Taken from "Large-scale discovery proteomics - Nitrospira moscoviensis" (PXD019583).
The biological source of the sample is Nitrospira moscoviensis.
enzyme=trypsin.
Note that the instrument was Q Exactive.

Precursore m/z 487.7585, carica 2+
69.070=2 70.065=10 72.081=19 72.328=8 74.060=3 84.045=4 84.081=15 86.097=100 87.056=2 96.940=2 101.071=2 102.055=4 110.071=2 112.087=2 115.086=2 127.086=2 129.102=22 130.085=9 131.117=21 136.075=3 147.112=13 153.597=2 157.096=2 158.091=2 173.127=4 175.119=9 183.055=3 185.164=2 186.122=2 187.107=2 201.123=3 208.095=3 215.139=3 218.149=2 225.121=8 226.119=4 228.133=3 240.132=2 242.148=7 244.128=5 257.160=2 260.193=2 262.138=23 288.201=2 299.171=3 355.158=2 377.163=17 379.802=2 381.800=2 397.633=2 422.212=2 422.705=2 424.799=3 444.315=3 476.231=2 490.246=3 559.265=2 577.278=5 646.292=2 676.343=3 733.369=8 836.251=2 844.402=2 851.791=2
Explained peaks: y_1+ 147.112, y_2+ 262.138, y_3+ 377.163, y_4+ 490.246, y_5+ 577.278, y_6+ 676.343, y_7+ 733.369, b_2+ 242.148, b_3+ 299.171, y_1-H2O+ 129.102, y_1-NH3+ 130.085, y_2-H2O+ 244.128, y_5-H2O+ 559.265, y_8-NH3+ 844.402, y_8-H2O++ 422.212, y_8-NH3++ 422.705, b_2-NH3+ 225.121, internal GV 157.096, internal SI-CO 173.127, internal VS 187.107, internal SI 201.123, imm V 72.081, imm Q-NH3 84.045, imm K-NH3 84.081, imm L/I 86.097, imm Q 101.071
Putative IDs:
* LQGVSIN[Deamidated]DK: secure
Modified residues: deamidation on N7 | Theoretical neutral mass: 973.5080 Da | Precursor error: -5.7 ppm | Intensity explained: 69% | Backbone bonds with an ion: 7 of 8 | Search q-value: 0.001 | Species: Nitrospira moscoviensis | Neutral mass: 973.502 Da | Residues the ladder does not order: L1-Q2